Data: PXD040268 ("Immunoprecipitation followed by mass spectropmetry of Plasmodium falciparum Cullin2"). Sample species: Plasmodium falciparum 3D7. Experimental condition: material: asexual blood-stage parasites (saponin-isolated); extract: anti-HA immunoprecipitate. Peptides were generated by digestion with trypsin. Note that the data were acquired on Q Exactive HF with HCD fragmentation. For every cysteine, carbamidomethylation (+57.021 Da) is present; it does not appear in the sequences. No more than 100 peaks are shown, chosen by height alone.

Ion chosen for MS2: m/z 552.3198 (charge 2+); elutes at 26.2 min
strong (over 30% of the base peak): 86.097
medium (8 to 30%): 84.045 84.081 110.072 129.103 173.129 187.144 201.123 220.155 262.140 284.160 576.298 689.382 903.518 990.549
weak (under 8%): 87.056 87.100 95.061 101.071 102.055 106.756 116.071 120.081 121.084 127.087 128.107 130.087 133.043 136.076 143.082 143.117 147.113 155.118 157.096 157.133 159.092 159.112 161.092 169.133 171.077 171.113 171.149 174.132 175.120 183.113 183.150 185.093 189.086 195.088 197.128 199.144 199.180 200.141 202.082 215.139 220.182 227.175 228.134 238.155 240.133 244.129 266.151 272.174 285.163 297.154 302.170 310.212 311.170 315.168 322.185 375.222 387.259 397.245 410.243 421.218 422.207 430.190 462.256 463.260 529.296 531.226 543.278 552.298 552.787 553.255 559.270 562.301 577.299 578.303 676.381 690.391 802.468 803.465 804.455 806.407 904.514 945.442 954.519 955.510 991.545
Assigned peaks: 84.081 [K-NH3 immonium], 86.097 [L/I immonium], 87.056 [N immonium], 87.100 [L/I immonium iso1], 129.103 [y1-H2O], 130.087 [y1-NH3], 147.113 [y1], 161.092 [internal ST-CO], 171.077 [internal ST-H2O], 173.129 [a2], 174.132 [a2 iso1], 183.113 [b2-H2O], 187.144 [internal TL-CO], 189.086 [internal ST], 197.128 [internal TL-H2O], 199.180 [internal LI-CO], 200.141 [internal IN-CO], 201.123 [b2], 202.082 [internal NS], 215.139 [internal TL], 227.175 [internal LI], 228.134 [internal IN], 244.129 [y2-H2O], 262.140 [y2], 284.160 [b3-H2O], 285.163 [b3-H2O iso1], 297.154 [internal INS-H2O], 302.170 [b3], 315.168 [internal INS], 375.222 [y3], 397.245 [b4-H2O], 430.190 [internal NSLD], 462.256 [y4], 463.260 [y4 iso1], 559.270 [y5-NH3], 576.298 [y5], 577.299 [y5 iso1], 578.303 [y5 iso2], 689.382 [y6], 690.391 [y6 iso1], 802.468 [y7], 803.465 [y7 iso1], 903.518 [y8], 904.514 [y8 iso1], 990.549 [y9], 991.545 [y9 iso1]
Peptide call: ISTLINSLDK (confidence 0.99)
PTMs: none; Molecular formula: C48H86N12O17; Precursor mass error: +1.5 ppm; Bond coverage: 9 of 9; Protein's organism: Plasmodium falciparum; Stretches of unproven order: none